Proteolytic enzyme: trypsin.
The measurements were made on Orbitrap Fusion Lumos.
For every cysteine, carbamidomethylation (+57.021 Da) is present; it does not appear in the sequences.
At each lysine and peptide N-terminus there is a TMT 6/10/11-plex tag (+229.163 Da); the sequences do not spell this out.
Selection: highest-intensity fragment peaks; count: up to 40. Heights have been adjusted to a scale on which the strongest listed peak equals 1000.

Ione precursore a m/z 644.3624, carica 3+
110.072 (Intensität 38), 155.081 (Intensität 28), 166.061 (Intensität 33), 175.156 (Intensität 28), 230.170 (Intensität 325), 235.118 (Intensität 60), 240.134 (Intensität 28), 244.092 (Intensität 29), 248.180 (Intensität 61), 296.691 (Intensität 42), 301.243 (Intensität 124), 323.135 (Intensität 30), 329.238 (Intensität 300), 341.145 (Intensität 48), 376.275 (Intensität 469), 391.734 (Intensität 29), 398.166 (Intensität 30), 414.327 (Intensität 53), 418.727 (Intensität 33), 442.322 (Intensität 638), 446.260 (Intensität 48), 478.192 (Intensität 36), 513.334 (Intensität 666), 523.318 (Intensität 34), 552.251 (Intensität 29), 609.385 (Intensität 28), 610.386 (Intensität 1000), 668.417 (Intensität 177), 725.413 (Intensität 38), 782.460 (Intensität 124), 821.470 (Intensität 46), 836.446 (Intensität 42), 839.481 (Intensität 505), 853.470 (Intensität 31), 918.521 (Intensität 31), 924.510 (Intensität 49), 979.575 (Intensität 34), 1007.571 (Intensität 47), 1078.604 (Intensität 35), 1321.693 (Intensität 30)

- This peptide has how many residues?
  Number of residues: 14.

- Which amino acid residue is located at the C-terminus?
  Lysine, i.e. K.

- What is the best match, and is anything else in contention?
  VIPENGPAAQDPHK, almost certain

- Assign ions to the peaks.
  110.072 is immonium H, 155.081 is internal-GP, 230.170 is cleaved tag, 235.118 is internal-PH, 240.134 is internal-PAA, 244.092 is internal-EN, 301.243 is a1, 323.135 is internal-PEN-H2O, 329.238 is b1, 341.145 is internal-PEN, 376.275 is y1, 398.166 is internal-PENG, 414.327 is a2, 418.727 is y5-NH3 2+, 442.322 is b2, 513.334 is y2, 610.386 is y3, 668.417 is b4, 725.413 is y4, 782.460 is b5, 821.470 is b6-H2O, 836.446 is y5-NH3, 839.481 is b6, 853.470 is y5, 918.521 is b7-H2O, 924.510 is y6, 979.575 is a8, 1007.571 is b8, 1078.604 is b9, 1321.693 is b11

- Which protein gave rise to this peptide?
  2-oxoglutarate dehydrogenase complex component E1 (Ogdh, Q60597), residues 884 to 897.